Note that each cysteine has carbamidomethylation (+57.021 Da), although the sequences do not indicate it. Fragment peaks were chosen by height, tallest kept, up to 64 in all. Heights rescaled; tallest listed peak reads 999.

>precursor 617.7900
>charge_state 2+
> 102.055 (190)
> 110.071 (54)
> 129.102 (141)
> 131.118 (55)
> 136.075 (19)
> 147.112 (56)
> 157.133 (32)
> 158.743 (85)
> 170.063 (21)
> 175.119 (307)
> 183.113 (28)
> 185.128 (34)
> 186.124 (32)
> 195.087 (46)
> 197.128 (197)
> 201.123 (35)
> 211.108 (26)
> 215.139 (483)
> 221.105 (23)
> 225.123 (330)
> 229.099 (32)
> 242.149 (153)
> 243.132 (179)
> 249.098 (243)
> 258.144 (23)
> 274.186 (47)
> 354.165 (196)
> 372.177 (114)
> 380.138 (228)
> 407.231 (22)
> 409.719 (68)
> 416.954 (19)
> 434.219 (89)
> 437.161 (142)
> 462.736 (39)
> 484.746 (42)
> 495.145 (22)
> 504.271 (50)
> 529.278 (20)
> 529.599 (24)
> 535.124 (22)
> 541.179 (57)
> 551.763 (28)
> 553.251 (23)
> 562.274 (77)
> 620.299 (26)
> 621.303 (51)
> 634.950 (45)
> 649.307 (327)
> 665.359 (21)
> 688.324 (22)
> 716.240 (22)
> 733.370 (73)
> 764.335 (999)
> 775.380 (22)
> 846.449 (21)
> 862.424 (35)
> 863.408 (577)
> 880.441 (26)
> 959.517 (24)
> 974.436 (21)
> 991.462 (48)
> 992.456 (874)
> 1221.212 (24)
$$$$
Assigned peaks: y1 175.12; y2 274.19; y3 434.22; y4 562.27; y5 649.31; y6 764.34; y7 863.41; y8 992.46; b2 243.13; b3 372.18; y8-H2O 974.44; b2-H2O 225.12; b3-H2O 354.17; a1 102.06; a2 215.14
Possible peptides:
#1 ELEVDSQCVR - confident, 99%
Mods: only the fixed ones; Formula: C49H83N15O20S; Theoretical neutral mass: 1233.5660 Da; Share of listed intensity explained: 65%; Cleavages seen: 8 of 9; Source protein: Lysine-specific demethylase 9 (RSBN1, Q5VWQ0); Residues: 729-738; Protein's organism: Homo sapiens

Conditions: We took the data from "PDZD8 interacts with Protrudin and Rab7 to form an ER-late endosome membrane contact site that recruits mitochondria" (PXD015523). The sample under study is from Homo sapiens. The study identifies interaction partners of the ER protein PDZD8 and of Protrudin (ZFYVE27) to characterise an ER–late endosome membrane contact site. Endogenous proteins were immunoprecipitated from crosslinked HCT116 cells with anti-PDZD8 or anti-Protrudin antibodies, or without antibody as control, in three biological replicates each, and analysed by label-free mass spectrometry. Conditions of this sample: strain: HCT116; material: cells; treatment: DSP crosslinking; extract: immunoprecipitation, on-bead tryptic digest. Proteins were subjected to digestion with trypsin. Instrument: Q Exactive Plus. Multiply charged fragments may be listed at their singly charged m/z, since the data were charge-deconvoluted.